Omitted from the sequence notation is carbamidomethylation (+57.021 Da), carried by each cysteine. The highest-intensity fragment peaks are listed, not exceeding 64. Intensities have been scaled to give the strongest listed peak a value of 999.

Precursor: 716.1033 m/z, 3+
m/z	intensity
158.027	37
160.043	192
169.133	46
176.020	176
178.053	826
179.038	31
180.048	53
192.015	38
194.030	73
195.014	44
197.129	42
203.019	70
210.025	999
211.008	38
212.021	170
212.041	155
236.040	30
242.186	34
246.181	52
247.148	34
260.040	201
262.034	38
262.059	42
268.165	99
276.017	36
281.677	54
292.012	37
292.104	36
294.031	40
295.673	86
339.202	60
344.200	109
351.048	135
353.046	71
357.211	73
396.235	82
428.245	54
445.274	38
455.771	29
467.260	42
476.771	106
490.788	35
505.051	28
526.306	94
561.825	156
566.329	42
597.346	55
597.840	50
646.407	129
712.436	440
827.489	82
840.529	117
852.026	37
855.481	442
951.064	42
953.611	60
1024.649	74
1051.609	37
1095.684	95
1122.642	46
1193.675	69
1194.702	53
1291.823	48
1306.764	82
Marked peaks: y2 (246.181) | y4 (445.274) | y7 (712.436) | y8 (840.529) | y9 (953.611) | y10 (1024.649) | y11 (1095.684) | y13 (1291.823) | y13^2+ (646.407) | b4 (396.235) | b5^2+ (247.148) | b6^2+ (295.673) | b7^2+ (344.200) | b9 (855.481) | b9^2+ (428.245) | b10^2+ (476.771) | b11 (1051.609) | b11^2+ (526.306) | b12 (1122.642) | b12^2+ (561.825) | b13 (1193.675) | b13^2+ (597.346) | b14 (1306.764) | b20^2+ (951.064) | y3-17 (357.211) | a9 (827.489) | APV internal (268.165) | APVA internal (339.202) | PAVAQ internal (467.260) | PAVAQV internal (566.329)
Best candidate: AAPRPPPPAPVAALKPAVAQVK (0.99)
Modified residues: none; Calculated mass: 2145.2786 Da; Precursor error: +4.4 ppm; Explained intensity: 43%; Bonds covered: 13 of 21; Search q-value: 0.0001; Organism: Drosophila melanogaster; Observed mass: 2145.288 Da

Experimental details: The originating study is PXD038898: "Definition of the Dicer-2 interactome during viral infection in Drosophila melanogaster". The sample analysed here came from Drosophila melanogaster. Experimental condition: material: whole adult flies; extract: anti-GFP immunoprecipitate. Protease used: trypsin. What were the spectra measured on? Q Exactive.